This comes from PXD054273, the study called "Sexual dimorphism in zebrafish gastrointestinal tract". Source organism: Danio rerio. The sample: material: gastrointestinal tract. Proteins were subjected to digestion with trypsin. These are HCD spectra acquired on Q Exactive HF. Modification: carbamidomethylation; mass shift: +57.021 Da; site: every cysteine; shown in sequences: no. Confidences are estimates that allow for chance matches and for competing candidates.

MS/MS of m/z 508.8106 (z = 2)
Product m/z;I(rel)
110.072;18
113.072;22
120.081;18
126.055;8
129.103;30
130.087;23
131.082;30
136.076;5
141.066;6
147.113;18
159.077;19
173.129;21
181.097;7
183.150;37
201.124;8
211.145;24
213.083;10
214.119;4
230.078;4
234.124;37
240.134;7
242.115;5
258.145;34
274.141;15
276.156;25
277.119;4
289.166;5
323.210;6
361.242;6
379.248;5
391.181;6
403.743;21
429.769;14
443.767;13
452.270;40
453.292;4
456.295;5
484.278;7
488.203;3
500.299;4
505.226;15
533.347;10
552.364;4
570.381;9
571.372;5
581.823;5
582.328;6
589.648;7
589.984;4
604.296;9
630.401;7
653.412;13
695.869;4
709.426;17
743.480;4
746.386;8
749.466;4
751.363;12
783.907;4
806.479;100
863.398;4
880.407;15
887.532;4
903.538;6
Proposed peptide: LPPPKPLPGT - 0.99
Calculated monoisotopic mass: 1015.6066 Da
Matched intensity: 37%
Backbone bonds with an ion: 6 of 9
Specificity: one end was not made by the enzyme
Residues the ladder does not order: P4-K5, P8-T10
Peak identities: 159.077 [y2-H2O], 183.150 [a2], 211.145 [b2], 274.141 [y3], 323.210 [internal-PPK], 403.743 [y8^2+], 452.270 [y9^2+], 484.278 [y5], 500.299 [p-NH3^2+], 533.347 [b5], 630.401 [b6], 709.426 [y7], 743.480 [b7], 806.479 [y8], 903.538 [y9]